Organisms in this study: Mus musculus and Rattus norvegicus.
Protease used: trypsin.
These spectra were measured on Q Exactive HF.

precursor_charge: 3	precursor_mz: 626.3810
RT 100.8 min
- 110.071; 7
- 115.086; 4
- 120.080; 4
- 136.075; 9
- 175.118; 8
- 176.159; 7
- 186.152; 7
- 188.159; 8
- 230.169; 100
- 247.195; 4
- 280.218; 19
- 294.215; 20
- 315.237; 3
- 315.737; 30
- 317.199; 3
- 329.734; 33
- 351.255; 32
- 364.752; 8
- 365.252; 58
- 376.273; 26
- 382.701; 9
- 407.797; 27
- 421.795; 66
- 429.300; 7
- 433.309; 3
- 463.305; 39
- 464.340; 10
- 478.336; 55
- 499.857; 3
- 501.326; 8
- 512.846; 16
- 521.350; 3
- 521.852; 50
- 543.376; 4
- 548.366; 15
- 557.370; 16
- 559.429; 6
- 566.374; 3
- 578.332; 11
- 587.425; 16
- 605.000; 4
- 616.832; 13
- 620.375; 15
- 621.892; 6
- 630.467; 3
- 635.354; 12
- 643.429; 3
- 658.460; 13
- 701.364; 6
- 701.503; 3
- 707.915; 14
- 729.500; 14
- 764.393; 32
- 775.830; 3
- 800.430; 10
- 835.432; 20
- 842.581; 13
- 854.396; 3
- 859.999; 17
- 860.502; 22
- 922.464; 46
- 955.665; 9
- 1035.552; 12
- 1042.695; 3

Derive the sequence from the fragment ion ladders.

For precursor m/z 626.3810 and charge 3+: neutral mass 1876.121 Da.

y series, C-terminal residue first, counted from water plus a proton (19.018):
y1 376.273: +357.255 = K(+229.16)
y2 463.305: +87.032 = S
y3 578.332: +115.027 = D
y4 635.354: +57.022 = G
y5 764.393: +129.039 = E
y6 835.432: +71.039 = A
y7 922.464: +87.032 = S
y8 1035.552: +113.088 = L/I
Gap from the last y ion to MH+: 841.58 = unidentified residues

From a start of one proton (1.007), the b ions read from the N-terminal end:
b1 587.425: +586.418 = K(+229.16) with the terminal +229.16
b2 658.460: +71.035 = A
b3 729.500: +71.040 = A
b4 842.581: +113.081 = L/I
b5 955.665: +113.084 = L/I
b6 1042.695: +87.030 = S

[+229.1629]-K[+229.1629]AAIISAEGDSK[+229.1629] matches; calculated mass 1876.124 Da. The steps do not tell L from I, so the letters chosen there are not shown by the ladders.

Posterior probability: 99%
Fragment annotation: 230.17 = cleaved tag, 421.80 = b4++, 365.25 = b3++, 478.34 = b5++, 521.85 = b6++, 922.46 = y7, 463.31 = y2, 329.73 = b2++, 764.39 = y5, 376.27 = y1, 294.22 = b1++, 835.43 = y6, 512.85 = b6-H2O++, 557.37 = b7++, 587.43 = b1, 548.37 = b7-H2O++, 620.38 = precursor-H2O+++, 729.50 = b3, 707.92 = b10++, 658.46 = b2, 842.58 = b4, 1035.55 = y8, 635.35 = y4, 578.33 = y3, 382.70 = y5++, 955.67 = b5, 559.43 = a1, 621.89 = b8++, 1042.70 = b6, 630.47 = a2, 701.50 = a3